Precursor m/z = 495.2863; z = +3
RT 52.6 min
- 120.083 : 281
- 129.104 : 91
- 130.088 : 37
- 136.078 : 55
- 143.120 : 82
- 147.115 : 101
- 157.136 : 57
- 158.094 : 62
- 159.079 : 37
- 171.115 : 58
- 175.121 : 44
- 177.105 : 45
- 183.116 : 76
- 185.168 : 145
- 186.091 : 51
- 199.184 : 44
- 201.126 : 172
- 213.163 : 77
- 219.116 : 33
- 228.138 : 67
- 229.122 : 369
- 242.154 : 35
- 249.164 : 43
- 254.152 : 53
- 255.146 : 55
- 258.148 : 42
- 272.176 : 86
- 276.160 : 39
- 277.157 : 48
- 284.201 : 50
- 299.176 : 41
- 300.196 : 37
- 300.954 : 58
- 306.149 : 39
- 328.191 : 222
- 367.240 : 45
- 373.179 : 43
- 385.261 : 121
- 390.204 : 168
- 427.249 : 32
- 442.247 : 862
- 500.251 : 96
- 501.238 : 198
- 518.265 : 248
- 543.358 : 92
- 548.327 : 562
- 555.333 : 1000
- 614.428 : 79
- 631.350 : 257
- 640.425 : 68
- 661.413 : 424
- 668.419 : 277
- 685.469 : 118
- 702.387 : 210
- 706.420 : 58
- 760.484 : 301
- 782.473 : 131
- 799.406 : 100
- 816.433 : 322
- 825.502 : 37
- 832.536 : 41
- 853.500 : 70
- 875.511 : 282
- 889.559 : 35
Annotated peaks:
147.115	y(1)
276.160	y(2)
390.204	y(3)
518.265	y(4)
631.350	y(5)
702.387	y(6)
816.433	y(7)
442.247	b(4)
555.333	b(5)
668.419	b(6)
853.500	b(8)
129.104	y(1)-H2O
130.088	y(1)-NH3
258.148	y(2)-H2O
373.179	y(3)-NH3
500.251	y(4)-H2O
501.238	y(4)-NH3
799.406	y(7)-NH3
640.425	a(6)
825.502	a(8)
143.120	int GL-CO
158.094	int NA-CO
171.115	int GL
186.091	int NA
201.126	int LD-CO
228.138	int LN
229.122	int LD
242.154	int LQ
299.176	int LNA
Candidates, best first: {"RGLDILNALQNEK": 0.99}
Modified residues: none | Elemental formula: C63H110N20O21 | Matched intensity: 57% | Species: Brochothrix thermosphacta | Order taken from the database: R1-D4
Apparently also in the isolation window: TGFAAALVLK (2+, m/z 495.81): b(2) 159.079, b(3) 306.149, y(6) 614.428, y(7) 685.469, y(8) 832.536, y(9) 889.559

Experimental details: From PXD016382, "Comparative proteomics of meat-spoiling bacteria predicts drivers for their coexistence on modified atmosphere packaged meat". Recorded for this sample: material: bacterial cells; medium: meat simulation medium; time: exponential growth phase. The sample was digested using trypsin. Instrument: Q Exactive HF-X; fragmentation: HCD.